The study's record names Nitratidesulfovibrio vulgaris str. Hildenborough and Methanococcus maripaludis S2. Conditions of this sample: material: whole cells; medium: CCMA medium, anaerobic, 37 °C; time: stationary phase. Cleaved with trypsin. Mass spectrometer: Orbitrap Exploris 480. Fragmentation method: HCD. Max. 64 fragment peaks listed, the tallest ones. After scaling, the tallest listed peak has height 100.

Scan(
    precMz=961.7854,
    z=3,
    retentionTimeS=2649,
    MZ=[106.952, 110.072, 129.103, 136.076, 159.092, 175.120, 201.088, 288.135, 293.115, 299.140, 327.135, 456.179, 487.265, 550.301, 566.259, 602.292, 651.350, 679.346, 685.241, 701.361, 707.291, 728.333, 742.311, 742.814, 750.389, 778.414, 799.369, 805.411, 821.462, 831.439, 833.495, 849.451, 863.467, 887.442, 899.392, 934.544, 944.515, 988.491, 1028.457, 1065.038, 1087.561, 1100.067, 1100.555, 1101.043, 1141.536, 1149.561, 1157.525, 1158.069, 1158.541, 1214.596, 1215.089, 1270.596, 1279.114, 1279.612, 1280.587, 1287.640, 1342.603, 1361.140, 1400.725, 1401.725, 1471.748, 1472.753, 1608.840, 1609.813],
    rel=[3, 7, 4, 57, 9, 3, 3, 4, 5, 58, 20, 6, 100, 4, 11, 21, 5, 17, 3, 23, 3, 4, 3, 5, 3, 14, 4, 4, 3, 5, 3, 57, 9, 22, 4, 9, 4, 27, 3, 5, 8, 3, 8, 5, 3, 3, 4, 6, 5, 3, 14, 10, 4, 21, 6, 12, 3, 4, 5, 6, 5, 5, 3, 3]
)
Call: YYENDADQYLHAIAEVTWVDPSAGR (99%)
Elemental formula: C129H183N33O43
Calculated mass: 2882.3148 Da
Order taken from the database: N4-A12, A14-E15, P21-G24
Matched peaks: imm H (110.072); imm Y (136.076); imm W (159.092); y(1) (175.120); int. AE (201.088); int. TW (288.135); int. YE (293.115); a(2) (299.140); b(2) (327.135); b(3) (456.179); y(5) (487.265); y(6) (602.292); y(7) (701.361); b(12)²⁺ (742.311); b(12)²⁺ M+1 (742.814); y(8) (887.442); y(9) (988.491); y(10) (1087.561); b(19)²⁺ (1141.536); y(22)²⁺ (1214.596); y(23)²⁺ (1279.114); y(12) (1287.640); y(13) (1400.725); y(13) M+1 (1401.725)